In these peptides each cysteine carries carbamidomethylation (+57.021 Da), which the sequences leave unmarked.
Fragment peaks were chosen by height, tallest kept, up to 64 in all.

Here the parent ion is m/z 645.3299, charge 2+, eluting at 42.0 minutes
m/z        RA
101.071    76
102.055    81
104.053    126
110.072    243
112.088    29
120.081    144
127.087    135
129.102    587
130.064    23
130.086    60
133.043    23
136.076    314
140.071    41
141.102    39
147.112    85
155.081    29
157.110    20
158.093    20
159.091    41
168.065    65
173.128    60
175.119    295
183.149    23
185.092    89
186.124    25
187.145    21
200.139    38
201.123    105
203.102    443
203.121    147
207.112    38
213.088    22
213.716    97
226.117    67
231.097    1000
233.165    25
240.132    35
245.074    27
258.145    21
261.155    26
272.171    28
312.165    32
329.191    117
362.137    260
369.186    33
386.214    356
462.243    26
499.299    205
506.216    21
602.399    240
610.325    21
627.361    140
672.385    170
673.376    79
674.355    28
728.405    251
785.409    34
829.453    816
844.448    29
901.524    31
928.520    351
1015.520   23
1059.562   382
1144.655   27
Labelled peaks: 175.119 = y1 +R, 329.191 = y3 +PG, 386.214 = y4 +G, 499.299 = y5 +L, 627.361 = y6 +Q, 728.405 = y7 +T, 829.453 = y8 +T, 928.520 = y9 +V, 1059.562 = y10 +M, 231.097 = b2 +TE, 362.137 = b3 +M, 157.110 = y1-H2O, 158.093 = y1-NH3, 312.165 = y3-NH3, 369.186 = y4-NH3, 610.325 = y6-NH3, 213.088 = b2-H2O, 203.102 = a2, 127.087 = int(GP-CO), 155.081 = int(GP), 173.128 = int(VT-CO), 201.123 = int(VT), 101.071 = imm. Q, 102.055 = imm. E, 104.053 = imm. M, 112.088 = imm. R-NH3
Likeliest peptide: TEMVTTQLGPGR (0.99)
Elemental formula: C53H92N16O19S
Precursor error: +0.6 ppm
Share of listed intensity explained: 64%
Cleavages seen: 9 of 11
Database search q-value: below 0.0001
Protein: J domain-containing protein (DPMN_184562, A0A9D4DJU5)
Residues: 173-184

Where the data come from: Organism(s): Dreissena polymorpha. The study looks for immune proteins of the zebra mussel Dreissena polymorpha by exposing pooled hemolymph ex vivo for 4 h to the protozoan Cryptosporidium parvum or to RNA poly I:C (a virus mimic), against unexposed controls. Hemocytes and plasma were analysed separately by label-free shotgun proteomics, with five replicates per condition and compartment. Protein cleavage by trypsin. Measurements were performed with Q Exactive HF as the instrument.